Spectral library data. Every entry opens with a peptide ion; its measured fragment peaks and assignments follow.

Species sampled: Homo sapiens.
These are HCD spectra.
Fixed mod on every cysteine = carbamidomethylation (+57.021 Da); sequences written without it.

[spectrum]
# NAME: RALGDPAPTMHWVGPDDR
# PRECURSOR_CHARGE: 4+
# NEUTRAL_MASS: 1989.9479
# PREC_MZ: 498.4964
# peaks
110.072|8.8 [imm(H)]
141.103|2.5
159.092|5.2 [imm(W)]
175.119|11.6 [y(1)]
181.098|3.0 [int PT-H2O]
199.108|3.0 [int PT]
269.107|3.3 [int MH]
290.146|21.9 [y(2)]
305.669|9.1 [b(6)++]
324.146|4.1 [int HW]
341.230|2.6 [b(3)]
380.139|2.6
385.220|8.5
394.215|13.1
398.150|2.5
398.252|7.5 [b(4)]
415.278|3.1
439.213|4.7
441.293|3.7
442.741|5.7
467.209|7.9 [int PTMH]
491.231|6.1 [y(8)++]
495.270|2.7 [b(5)-H2O]
496.255|3.4 [b(5)-NH3]
502.227|3.6 [y(4)]
513.279|100.0 [b(5)]
559.248|25.3 [y(5)]
570.338|2.6
610.332|10.1 [b(6)]
625.292|2.9
650.364|5.2
653.288|5.2 [int PTMHW]
653.376|4.0 [a(7)]
655.802|14.4 [y(11)++]
658.316|19.3 [y(6)]
681.370|7.2 [b(7)]
752.356|3.6 [int PTMHWV]
787.422|2.9
844.396|19.9 [y(7)]
981.456|6.2 [y(8)]
Chance of being right: 99%

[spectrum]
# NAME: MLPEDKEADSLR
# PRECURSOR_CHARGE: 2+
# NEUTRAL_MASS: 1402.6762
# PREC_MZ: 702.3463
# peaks
172.116|4.2
175.119|2.2 [y(1)]
199.109|3.6 [int PE-CO]
217.138|22.0 [a(2)]
227.103|5.7 [int PE]
245.133|5.4 [b(2)]
342.131|6.9 [int PED]
375.236|9.9 [y(3)]
467.239|3.0 [y(8)++]
470.227|4.4 [int PEDK]
490.264|2.2 [y(4)]
522.751|2.8 [y(9)-H2O++]
531.758|1.9 [y(9)++]
532.262|2.0 [y(9)++ isotope]
536.752|1.2
561.302|6.9 [y(5)]
562.285|1.5
562.775|1.2
571.282|4.0 [y(10)-H2O++]
580.285|100.0 [y(10)++]
599.270|1.5 [int PEDKE]
636.827|5.8 [y(11)++]
690.344|10.1 [y(6)]
785.331|3.9
818.439|8.6 [y(7)]
933.468|12.2 [y(8)]
1029.454|1.1 [b(9)]
1062.505|5.1 [y(9)]
1159.564|29.0 [y(10)]
Chance of being right: 99%

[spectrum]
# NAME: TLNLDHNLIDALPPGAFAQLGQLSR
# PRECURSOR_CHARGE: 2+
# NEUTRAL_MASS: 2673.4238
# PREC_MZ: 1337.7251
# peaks
110.072|2.5 [imm(H)]
175.119|3.3 [y(1)]
332.209|3.1
560.317|4.8 [y(5)]
561.331|2.6
568.258|3.0
593.306|2.9
673.400|3.0 [y(6)]
694.354|8.1 [b(6)]
777.427|3.7
801.460|2.6 [y(7)]
808.397|12.5 [b(7)]
872.497|3.0 [y(8)]
893.483|3.6 [a(8)]
904.459|3.1 [b(8)-NH3]
921.481|15.9 [b(8)]
1017.543|3.1 [b(9)-NH3]
1019.564|3.1 [y(9)]
1034.565|13.9 [b(9)]
1059.577|2.8 [y(20)++]
1147.623|2.6 [y(11)]
1149.594|15.7 [b(10)]
1203.610|3.0 [b(11)-NH3]
1220.631|19.4 [b(11)]
1244.674|8.3 [y(12)]
1305.719|4.4 [a(12)]
1315.704|3.8 [b(12)-H2O]
1316.698|6.0 [b(12)-NH3]
1323.719|2.9 [y(13)-H2O]
1324.714|5.9 [y(13)-NH3]
1329.221|6.5 [precursor-NH3++]
1333.715|36.1 [b(12)]
1341.732|100.0 [y(13)]
1454.816|7.9 [y(14)]
1525.853|12.9 [y(15)]
1640.885|11.7 [y(16)]
1675.312|3.4
1753.957|5.9 [y(17)]
1867.049|3.6 [y(18)]
1981.103|3.4 [y(19)]
Chance of being right: 99%

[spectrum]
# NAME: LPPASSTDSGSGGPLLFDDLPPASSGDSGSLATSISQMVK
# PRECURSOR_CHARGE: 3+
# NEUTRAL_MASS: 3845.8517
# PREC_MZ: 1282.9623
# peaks
147.113|3.9 [y(1)]
211.145|3.0 [b(2)]
231.098|3.5
266.151|7.6 [int PPA]
353.183|5.4 [int PPAS]
377.223|4.5 [y(3)]
378.130|5.7 [int FDD]
491.218|5.0 [int LFDD]
592.315|13.4 [y(5)]
606.282|5.7
612.264|6.3
656.292|3.5
662.824|4.2
705.403|3.0 [y(6)]
719.368|6.1
769.376|3.7 [b(8)]
792.431|7.2 [y(7)]
856.410|3.5 [b(9)]
893.478|9.1 [y(8)]
951.470|7.1 [y(20)-H2O++]
951.972|9.6 [y(20)-NH3++]
956.442|3.2
960.476|100.0 [y(20)++]
964.516|8.6 [y(9)]
1000.466|3.9 [b(11)]
1077.603|3.5 [y(10)]
1114.507|9.1 [b(13)]
1221.654|3.4 [y(12)]
1308.683|6.1 [y(13)]
1324.643|13.7 [b(15)]
1437.735|9.5 [b(16)]
1480.732|4.6 [y(15)]
1567.764|5.4 [y(16)]
1654.797|4.0 [y(17)]
1814.881|3.9
1815.856|4.6
1822.887|4.9 [y(19)]
1824.883|3.3
1919.950|13.4 [y(20)]
1927.937|13.7 [b(20)]
Chance of being right: 99%